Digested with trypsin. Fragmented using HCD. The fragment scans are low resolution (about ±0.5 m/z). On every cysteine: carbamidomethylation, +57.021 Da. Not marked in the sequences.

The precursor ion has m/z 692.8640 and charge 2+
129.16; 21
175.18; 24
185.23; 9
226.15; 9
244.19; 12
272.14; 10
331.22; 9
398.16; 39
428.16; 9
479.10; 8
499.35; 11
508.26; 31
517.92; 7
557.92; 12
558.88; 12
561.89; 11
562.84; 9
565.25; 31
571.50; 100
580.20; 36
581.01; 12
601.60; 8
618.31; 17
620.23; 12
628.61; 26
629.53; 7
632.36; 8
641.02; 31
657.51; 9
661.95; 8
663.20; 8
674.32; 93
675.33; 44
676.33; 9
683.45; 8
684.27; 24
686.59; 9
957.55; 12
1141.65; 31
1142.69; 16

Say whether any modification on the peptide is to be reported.
The answer is no.

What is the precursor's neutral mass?
Taking the proton mass 1.00728 off the m/z and then multiplying by 2 gives 1383.713 Da.

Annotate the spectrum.
y1 = 175.18, y2 = 272.14, y4 = 499.35, y8 = 957.55, y8++ = 479.10, y10 = 1141.65, y10++ = 571.50, b2 = 244.19, b4 = 428.16, b2-H2O = 226.15, y10 isotope = 1142.69

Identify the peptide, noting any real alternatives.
{"KDPSSENKNLPR": "confident, 99%"}